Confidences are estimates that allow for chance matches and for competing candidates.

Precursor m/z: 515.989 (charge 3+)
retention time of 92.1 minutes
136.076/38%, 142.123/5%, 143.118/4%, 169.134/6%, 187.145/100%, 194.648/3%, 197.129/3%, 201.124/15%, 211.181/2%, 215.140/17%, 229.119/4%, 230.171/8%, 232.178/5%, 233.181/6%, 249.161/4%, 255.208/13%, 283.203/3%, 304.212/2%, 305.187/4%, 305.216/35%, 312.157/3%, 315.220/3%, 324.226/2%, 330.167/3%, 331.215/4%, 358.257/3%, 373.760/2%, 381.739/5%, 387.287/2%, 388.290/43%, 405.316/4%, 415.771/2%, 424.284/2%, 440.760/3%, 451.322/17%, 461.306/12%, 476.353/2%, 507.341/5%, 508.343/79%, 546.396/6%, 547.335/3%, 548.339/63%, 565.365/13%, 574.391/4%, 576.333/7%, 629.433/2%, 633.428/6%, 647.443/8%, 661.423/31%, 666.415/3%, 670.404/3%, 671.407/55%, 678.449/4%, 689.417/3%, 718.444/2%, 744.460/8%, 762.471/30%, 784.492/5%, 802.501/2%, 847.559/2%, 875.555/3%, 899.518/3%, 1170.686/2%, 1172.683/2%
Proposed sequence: TLK(tmtpro)DLYGK(tmtpro)
Probability correct: 0.99
Bonds covered: 6 of 7 | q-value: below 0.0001 | Organism: Mus musculus | Neutral mass: 1544.945 Da | Residues whose order the peaks leave open: T1-L2
Peak annotations:
136.076  imm(Y)
187.145  a2
197.129  b2-H2O
201.124  int(DL-CO)
215.140  b2
229.119  int(DL)
305.216  whole tag
315.220  b3-H2O²⁺
324.226  b3²⁺
381.739  b4²⁺
451.322  y1
508.343  y2
546.396  int(LK(tmtpro))
548.339  int(K(tmtpro)D)
629.433  b3-H2O
647.443  b3
661.423  int(LK(tmtpro)D)
666.415  y6²⁺
671.407  y3
744.460  b4-H2O
762.471  b4
784.492  y4
847.559  a5
875.555  b5
899.518  y5

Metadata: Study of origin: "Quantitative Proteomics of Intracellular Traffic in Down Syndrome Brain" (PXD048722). In terms of species, the sample is from Mus musculus. The sample: strain: Ts65Dn x B6C3F1 offspring; material: cerebral cortex synaptic fraction; extract: Triton-insoluble synaptic fraction. The proteins had been digested by trypsin. Acquisition was done on Orbitrap Fusion.